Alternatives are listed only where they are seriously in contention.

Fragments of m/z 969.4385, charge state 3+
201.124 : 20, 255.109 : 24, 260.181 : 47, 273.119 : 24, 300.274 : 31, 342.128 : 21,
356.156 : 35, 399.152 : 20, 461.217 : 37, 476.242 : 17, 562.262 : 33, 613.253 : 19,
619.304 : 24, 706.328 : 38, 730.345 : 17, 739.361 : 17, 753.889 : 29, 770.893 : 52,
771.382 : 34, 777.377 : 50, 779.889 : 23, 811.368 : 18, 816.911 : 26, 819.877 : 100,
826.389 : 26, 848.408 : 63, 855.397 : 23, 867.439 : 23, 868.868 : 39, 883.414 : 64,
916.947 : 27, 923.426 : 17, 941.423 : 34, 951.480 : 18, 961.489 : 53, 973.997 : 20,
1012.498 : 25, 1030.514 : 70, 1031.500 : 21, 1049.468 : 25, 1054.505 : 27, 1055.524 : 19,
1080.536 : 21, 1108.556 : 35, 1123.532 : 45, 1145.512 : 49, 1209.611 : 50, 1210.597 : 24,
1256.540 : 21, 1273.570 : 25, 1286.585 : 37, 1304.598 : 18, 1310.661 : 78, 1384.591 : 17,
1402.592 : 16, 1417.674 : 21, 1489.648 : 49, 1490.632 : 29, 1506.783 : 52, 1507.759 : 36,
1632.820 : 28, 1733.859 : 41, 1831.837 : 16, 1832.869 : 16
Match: R(+6)PS(ph)EGQSLISYLSEQDFGSC(cam)ADLEK(+4)
Confidence: low
Alternative assignments: R(+6)PSEGQS(ph)LISYLSEQDFGSC(cam)ADLEK(+4) [low]
The peaks do not settle the modification site.
Organism: Homo sapiens | Observed mass: 2905.294 Da
Interpreted peaks, taking the likeliest candidate:
255.109,GQS-H2O internal
260.181,b2
273.119,GQS internal
562.262,b10-H2O²⁺
613.253,b5
739.361,y6
826.389,y7
883.414,y8
941.423,b8
1031.500,y18-NH3²⁺
1054.505,b9
1123.532,b10-H2O
1145.512,y10
1256.540,y11-NH3
1273.570,y11
1286.585,b11-H2O
1304.598,b11
1384.591,y12-H2O
1402.592,y12
1417.674,b12
1489.648,y13

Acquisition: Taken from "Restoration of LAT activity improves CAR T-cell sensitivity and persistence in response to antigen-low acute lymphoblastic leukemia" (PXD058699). Material from Homo sapiens was analysed. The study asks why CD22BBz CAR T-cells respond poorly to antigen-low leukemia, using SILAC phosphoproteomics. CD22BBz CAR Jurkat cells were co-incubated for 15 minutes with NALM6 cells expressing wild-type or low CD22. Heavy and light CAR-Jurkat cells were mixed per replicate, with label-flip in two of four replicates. Recorded for this sample: strain: Jurkat (CD22BBz CAR clone) co-incubated with NALM6; material: cells; time: 15 min co-incubation; extract: phosphopeptides (TiO2 and Fe-NTA enrichment); fraction: high pH fraction 5. Digest: trypsin. These are HCD spectra acquired on Q Exactive HF-X.